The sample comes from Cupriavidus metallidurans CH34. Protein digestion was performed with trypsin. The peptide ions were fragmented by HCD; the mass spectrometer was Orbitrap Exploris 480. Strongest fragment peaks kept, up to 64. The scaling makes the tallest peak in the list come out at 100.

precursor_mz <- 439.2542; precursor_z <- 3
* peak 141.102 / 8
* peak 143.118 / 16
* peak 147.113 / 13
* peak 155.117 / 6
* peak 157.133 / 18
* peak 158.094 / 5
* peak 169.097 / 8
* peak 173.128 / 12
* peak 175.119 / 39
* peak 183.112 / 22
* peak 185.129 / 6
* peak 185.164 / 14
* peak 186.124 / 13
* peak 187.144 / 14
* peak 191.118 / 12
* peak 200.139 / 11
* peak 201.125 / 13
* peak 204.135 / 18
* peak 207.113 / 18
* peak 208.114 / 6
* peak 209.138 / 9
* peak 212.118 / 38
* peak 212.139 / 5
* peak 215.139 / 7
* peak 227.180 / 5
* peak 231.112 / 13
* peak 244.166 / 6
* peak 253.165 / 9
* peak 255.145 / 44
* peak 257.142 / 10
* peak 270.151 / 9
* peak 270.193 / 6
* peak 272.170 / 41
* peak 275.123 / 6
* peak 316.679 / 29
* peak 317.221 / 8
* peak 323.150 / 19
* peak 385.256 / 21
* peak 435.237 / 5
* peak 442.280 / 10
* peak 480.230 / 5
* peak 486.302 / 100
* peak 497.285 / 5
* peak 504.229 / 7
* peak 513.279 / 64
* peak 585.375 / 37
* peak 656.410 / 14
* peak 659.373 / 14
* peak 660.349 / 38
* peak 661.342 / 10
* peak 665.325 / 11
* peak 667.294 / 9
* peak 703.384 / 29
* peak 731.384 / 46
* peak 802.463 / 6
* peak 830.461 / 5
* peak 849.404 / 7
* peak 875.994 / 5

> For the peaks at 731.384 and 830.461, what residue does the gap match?
Subtraction gives 99.077, which matches the residue mass of valine (V) (99.068).

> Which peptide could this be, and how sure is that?
LRQDFAVTLPR [secure]

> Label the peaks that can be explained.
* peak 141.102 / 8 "unknown"
* peak 143.118 / 16 "unknown"
* peak 147.113 / 13 "unknown"
* peak 155.117 / 6 "unknown"
* peak 157.133 / 18 "unknown"
* peak 158.094 / 5 "y1-NH3"
* peak 169.097 / 8 "unknown"
* peak 173.128 / 12 "int VT-CO"
* peak 175.119 / 39 "y1"
* peak 183.112 / 22 "int VT-H2O"
* peak 185.129 / 6 "unknown"
* peak 185.164 / 14 "unknown"
* peak 186.124 / 13 "unknown"
* peak 187.144 / 14 "int TL-CO"
* peak 191.118 / 12 "b3-NH3++"
* peak 200.139 / 11 "unknown"
* peak 201.125 / 13 "int VT"
* peak 204.135 / 18 "unknown"
* peak 207.113 / 18 "unknown"
* peak 208.114 / 6 "unknown"
* peak 209.138 / 9 "unknown"
* peak 212.118 / 38 "unknown"
* peak 212.139 / 5 "unknown"
* peak 215.139 / 7 "int TL"
* peak 227.180 / 5 "unknown"
* peak 231.112 / 13 "unknown"
* peak 244.166 / 6 "unknown"
* peak 253.165 / 9 "b2-NH3"
* peak 255.145 / 44 "y2-NH3"
* peak 257.142 / 10 "b4++"
* peak 270.151 / 9 "unknown"
* peak 270.193 / 6 "b2"
* peak 272.170 / 41 "y2"
* peak 275.123 / 6 "unknown"
* peak 316.679 / 29 "unknown"
* peak 317.221 / 8 "unknown"
* peak 323.150 / 19 "unknown"
* peak 385.256 / 21 "y3"
* peak 435.237 / 5 "unknown"
* peak 442.280 / 10 "unknown"
* peak 480.230 / 5 "unknown"
* peak 486.302 / 100 "y4"
* peak 497.285 / 5 "unknown"
* peak 504.229 / 7 "unknown"
* peak 513.279 / 64 "b4"
* peak 585.375 / 37 "y5"
* peak 656.410 / 14 "y6"
* peak 659.373 / 14 "unknown"
* peak 660.349 / 38 "b5"
* peak 661.342 / 10 "unknown"
* peak 665.325 / 11 "unknown"
* peak 667.294 / 9 "unknown"
* peak 703.384 / 29 "unknown"
* peak 731.384 / 46 "b6"
* peak 802.463 / 6 "a7"
* peak 830.461 / 5 "b7"
* peak 849.404 / 7 "unknown"
* peak 875.994 / 5 "unknown"

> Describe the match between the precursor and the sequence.
The theoretical m/z is 439.2542, which gives an error of 0.0 ppm.

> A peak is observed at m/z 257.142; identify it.
The m/z 257.142 peak is b4++, meaning the first 4 residues (LRQD), charge 2+.